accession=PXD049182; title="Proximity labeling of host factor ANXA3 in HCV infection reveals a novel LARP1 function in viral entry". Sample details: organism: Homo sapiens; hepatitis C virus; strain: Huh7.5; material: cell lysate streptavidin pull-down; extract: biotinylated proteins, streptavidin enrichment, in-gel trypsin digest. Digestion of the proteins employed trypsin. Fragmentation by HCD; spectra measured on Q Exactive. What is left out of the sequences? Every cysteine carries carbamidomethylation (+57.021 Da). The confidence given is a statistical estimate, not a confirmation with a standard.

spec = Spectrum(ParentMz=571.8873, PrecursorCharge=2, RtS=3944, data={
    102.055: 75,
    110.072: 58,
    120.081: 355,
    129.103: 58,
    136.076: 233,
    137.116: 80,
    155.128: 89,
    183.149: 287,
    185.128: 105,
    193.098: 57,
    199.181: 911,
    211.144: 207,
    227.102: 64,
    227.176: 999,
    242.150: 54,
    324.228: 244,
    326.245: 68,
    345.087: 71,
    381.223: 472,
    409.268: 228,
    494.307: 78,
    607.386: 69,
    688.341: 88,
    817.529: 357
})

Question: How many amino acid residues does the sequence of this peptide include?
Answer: A total of 10 residues.

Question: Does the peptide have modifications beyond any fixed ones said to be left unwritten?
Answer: The answer is yes: a heavy SILAC label on K10.

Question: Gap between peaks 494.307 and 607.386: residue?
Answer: The difference is 113.079, which corresponds to leucine or isoleucine (L/I), residue mass 113.084.

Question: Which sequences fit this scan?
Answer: LLVPILLPEK(+8)
Confidence: secure, 99%

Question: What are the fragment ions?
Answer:
- 155.128: y_1
- 381.223: y_3
- 494.307: y_4
- 607.386: y_5
- 817.529: y_7
- 409.268: y_7^2+
- 227.176: b_2
- 326.245: b_3
- 137.116: y_1-H2O
- 199.181: a_2
- 183.149: int PI-CO
- 211.144: int PI
- 227.102: int PE
- 324.228: int PIL
- 102.055: Imm-E